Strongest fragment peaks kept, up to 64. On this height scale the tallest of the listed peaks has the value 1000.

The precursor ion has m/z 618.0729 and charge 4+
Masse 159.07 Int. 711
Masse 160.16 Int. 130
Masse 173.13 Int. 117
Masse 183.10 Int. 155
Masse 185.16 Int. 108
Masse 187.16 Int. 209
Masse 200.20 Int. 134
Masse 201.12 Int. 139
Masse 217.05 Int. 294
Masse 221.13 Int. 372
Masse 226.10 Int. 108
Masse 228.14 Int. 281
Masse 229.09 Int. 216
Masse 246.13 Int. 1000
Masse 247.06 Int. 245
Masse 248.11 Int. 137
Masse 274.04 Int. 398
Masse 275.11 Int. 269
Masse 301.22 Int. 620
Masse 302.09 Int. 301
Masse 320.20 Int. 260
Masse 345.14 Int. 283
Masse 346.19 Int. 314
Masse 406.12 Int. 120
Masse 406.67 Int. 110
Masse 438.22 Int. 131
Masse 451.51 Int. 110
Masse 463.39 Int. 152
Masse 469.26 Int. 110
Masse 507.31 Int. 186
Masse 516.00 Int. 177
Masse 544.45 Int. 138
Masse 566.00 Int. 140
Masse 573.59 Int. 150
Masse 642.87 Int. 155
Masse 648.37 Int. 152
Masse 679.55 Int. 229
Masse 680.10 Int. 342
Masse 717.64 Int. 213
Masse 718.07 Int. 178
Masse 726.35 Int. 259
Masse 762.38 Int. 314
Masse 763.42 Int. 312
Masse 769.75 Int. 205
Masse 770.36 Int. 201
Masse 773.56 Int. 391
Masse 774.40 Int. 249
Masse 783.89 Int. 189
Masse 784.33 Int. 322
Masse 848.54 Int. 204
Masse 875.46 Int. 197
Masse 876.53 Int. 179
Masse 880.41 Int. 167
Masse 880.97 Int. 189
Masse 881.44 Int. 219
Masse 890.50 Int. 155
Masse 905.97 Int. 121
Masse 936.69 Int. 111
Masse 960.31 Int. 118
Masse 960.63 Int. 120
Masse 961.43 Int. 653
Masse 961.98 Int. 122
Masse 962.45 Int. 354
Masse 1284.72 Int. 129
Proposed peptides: {"YGVINLDKPANPSSHEVVAW(+31.99)IK": 0.75}
Observed mass: 2468.262 Da
Assigned peaks: y5 = 648.37 | y8++ = 507.31 | y11 = 1284.72 | y11++ = 642.87 | y14++ = 784.33 | y17++ = 961.98 | y18+++ = 680.10 | y19+++ = 717.64 | b2 = 221.13 | b3 = 320.20 | b18++ = 961.43 | a8 = 875.46

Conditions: Species of origin: Arabidopsis thaliana. Conditions of this sample: material: seedlings (2-week-old); extract: anti-GFP immunoprecipitate. Protein digestion was performed with trypsin. Mass spectrometer: Orbitrap Fusion. Expect fragment mass errors of up to 0.5 m/z.